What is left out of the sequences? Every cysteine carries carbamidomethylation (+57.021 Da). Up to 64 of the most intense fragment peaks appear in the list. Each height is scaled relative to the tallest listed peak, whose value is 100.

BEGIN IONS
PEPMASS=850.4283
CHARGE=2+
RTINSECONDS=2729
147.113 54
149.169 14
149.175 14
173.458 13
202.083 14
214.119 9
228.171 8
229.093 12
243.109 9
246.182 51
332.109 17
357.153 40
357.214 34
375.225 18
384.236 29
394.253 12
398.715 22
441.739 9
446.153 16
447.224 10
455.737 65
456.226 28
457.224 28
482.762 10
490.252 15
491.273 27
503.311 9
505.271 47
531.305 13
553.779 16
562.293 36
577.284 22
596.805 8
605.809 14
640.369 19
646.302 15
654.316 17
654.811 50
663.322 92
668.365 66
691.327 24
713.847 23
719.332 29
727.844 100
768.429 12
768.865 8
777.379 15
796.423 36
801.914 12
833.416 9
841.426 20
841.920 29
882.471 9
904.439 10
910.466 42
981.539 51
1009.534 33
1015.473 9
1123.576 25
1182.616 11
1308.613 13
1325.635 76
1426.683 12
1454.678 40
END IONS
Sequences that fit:
1. GGIRFHQNVNSDEVK, probability 0.99
Modifications: none
Molecular formula: C72H114N24O24
Calculated mass: 1698.8438 Da
Precursor mass error: -1.0 ppm
Bonds covered: 11 of 14
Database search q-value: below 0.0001
Protein: Glutamate dehydrogenase (gluD, D5RE87)
Organism: Fusobacterium nucleatum
Residues whose order the peaks leave open: G1-R4
Fragment matches: 727.844 = b13 2+; 663.322 = b12 2+; 1325.635 = b12; 668.365 = b6; 455.737 = b8 2+; 147.113 = y1; 981.539 = a9; 246.182 = y2; 654.811 = b12-NH3 2+; 505.271 = b9 2+; 910.466 = b8; 1454.678 = b13; 796.423 = b7; 562.293 = b10 2+; 357.214 = y3-H2O; 1009.534 = b9; 719.332 = b13-NH3 2+; 841.920 = prec-NH3 2+; 384.236 = b4; 1123.576 = b10; 691.327 = y6; 577.284 = y5; 398.715 = b7 2+; 841.426 = prec-H2O 2+; 640.369 = a6; 375.225 = y3; 332.109 = int. SDE; 654.316 = b12-H2O 2+; 446.153 = int. NSDE; 553.779 = b10-NH3 2+; 490.252 = y4; 777.379 = b14 2+; 605.809 = b11 2+; 202.083 = int. NS; 531.305 = b5; 1308.613 = b12-NH3; 1426.683 = a13; 768.429 = a7; 904.439 = y8; 447.224 = b8-NH3 2+; 503.311 = a5; 882.471 = a8; 214.119 = int. NV; 1015.473 = y9-NH3; 243.109 = int. QN; 768.865 = b14-NH3 2+; 596.805 = b11-H2O 2+; 228.171 = y2-H2O

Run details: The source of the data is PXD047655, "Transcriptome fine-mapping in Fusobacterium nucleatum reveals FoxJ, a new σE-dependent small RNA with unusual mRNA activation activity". Source organism: Fusobacterium nucleatum subsp. nucleatum ATCC 23726. Conditions of this sample: strain: ATCC 23726; material: cells; genome: NZ_CP028109.1. Proteins were digested with trypsin. The fragmentation method was HCD, and the measurements were made on Orbitrap Fusion.